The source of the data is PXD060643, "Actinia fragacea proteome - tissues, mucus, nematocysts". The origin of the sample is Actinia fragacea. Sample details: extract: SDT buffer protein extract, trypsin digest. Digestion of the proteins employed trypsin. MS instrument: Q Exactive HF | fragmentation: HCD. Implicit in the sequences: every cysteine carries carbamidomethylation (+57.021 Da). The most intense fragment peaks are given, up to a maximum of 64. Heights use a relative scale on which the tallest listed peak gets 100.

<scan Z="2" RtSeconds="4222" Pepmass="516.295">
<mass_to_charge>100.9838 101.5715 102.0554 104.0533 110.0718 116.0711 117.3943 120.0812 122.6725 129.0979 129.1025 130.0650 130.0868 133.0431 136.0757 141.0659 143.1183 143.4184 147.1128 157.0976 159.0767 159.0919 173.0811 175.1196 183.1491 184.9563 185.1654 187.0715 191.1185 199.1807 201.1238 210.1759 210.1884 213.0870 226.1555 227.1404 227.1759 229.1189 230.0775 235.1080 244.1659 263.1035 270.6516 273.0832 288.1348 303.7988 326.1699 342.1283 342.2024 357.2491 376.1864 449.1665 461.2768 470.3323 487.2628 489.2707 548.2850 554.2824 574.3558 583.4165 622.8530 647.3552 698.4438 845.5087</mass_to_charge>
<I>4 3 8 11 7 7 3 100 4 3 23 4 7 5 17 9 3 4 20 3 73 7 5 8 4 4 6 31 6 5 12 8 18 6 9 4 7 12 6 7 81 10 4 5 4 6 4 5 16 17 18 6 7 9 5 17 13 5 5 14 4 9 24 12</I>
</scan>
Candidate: DAFDILLPK
P(correct): 0.99
Molecular formula: C49H78N10O14 | Monoisotopic mass: 1030.5699 Da | Backbone bonds with an ion: 7 of 8 | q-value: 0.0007 | From protein: Adenylosuccinate lyase (LOC116302052, A0A6P8IJY9) | Measured neutral mass: 1030.575 Da | Order taken from the database: D1-A2
Matched peaks: 120.0812 imm(F); 244.1659 y(2); 159.0767 a(2); 187.0715 b(2); 698.4438 y(6); 129.1025 y(1)-H2O; 147.1128 y(1); 376.1864 internal FDI; 357.2491 y(3); 489.2707 internal FDIL; 342.2024 internal DIL; 583.4165 y(5); 201.1238 internal DI-CO; 845.5087 y(7); 229.1189 internal DI; 263.1035 internal FD; 470.3323 y(4); 226.1555 y(2)-H2O; 227.1759 internal IL; 130.0868 y(1)-NH3; 235.1080 internal FD-CO; 449.1665 b(4); 199.1807 internal IL-CO; 227.1404 y(2)-NH3